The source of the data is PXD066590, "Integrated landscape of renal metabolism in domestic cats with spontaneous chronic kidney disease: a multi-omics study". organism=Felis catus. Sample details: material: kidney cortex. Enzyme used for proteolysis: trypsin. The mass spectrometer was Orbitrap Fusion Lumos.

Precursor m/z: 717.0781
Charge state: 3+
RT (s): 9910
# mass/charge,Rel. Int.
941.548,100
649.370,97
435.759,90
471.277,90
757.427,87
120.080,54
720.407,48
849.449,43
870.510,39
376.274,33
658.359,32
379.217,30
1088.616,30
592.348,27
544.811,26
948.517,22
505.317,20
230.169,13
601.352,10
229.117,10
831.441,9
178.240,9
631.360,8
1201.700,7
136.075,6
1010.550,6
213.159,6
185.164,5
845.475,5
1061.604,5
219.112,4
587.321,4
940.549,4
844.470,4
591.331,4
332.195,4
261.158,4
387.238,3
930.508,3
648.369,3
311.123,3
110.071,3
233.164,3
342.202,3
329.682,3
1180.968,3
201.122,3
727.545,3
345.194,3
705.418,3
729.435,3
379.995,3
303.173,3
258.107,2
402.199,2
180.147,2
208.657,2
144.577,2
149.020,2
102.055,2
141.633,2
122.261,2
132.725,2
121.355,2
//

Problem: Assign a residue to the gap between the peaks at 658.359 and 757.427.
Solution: A gap of 99.068 fits valine (V), residue mass 99.068.

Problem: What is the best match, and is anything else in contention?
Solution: (tmt)-DEIAVLAFLVEAGSEK(tmt) (0.99)

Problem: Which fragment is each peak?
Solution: [(941.55, "b7"), (649.37, "y4"), (757.43, "b5"), (120.08, "F immonium"), (720.41, "y5"), (849.45, "y6"), (870.51, "b6"), (376.27, "y1"), (658.36, "b4"), (1088.62, "b8"), (592.35, "y3"), (948.52, "y7"), (505.32, "y2"), (230.17, "intact tag"), (229.12, "int. VE"), (831.44, "y6-H2O"), (631.36, "y4-H2O"), (1201.70, "b9"), (213.16, "int. VL"), (185.16, "int. VL-CO"), (1061.60, "y8"), (219.11, "int. AF"), (587.32, "b3"), (332.20, "int. LAF"), (261.16, "int. FL"), (930.51, "y7-H2O"), (233.16, "int. FL-CO"), (342.20, "int. LVE"), (201.12, "int. VE-CO"), (345.19, "b1"), (729.44, "a5"), (258.11, "int. EAG"), (102.06, "E immonium")]

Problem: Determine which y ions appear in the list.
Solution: y1, y2, y3, y4, y5, y6, y7 and y8.

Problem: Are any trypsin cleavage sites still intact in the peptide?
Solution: No missed sites.